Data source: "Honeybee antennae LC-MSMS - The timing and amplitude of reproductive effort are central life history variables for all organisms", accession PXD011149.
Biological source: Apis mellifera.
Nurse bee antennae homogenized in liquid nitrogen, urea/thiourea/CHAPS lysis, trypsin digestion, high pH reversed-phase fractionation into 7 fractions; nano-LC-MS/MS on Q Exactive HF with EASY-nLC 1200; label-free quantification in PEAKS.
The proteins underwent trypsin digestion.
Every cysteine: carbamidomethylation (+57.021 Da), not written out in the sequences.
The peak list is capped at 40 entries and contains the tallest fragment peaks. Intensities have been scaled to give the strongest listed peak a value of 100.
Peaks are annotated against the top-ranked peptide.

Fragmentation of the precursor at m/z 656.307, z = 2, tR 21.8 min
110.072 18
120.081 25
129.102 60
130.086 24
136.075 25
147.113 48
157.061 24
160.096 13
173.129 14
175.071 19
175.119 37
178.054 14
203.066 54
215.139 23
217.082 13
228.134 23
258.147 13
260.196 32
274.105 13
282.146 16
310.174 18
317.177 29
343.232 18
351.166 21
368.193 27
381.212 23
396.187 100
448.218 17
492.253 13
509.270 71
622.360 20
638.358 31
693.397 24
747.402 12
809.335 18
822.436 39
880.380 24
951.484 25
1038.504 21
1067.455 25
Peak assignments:
m/z 129.10: y1-H2O
m/z 130.09: y1-NH3
m/z 136.08: Imm-Y
m/z 147.11: y1
m/z 175.07: a2
m/z 203.07: b2
m/z 217.08: int(SE)
m/z 274.11: b3
m/z 310.17: y2
m/z 381.21: y3
m/z 492.25: y4-NH3
m/z 509.27: y4
m/z 622.36: y5
m/z 693.40: y6
m/z 822.44: y7
m/z 951.48: y8
m/z 1038.50: y9
Candidates, best first: {"SDASEEALQAYK": "99%"}
Modified residues: none; Formula: C55H86N14O23; Bond coverage: 10 of 11; Protein: 60 kDa SS-A/Ro ribonucleoprotein (724212, A0A7M7G6Z8); Position in protein: 483-494; Neutral mass: 1310.599 Da; Residues the ladder does not order: S1-D2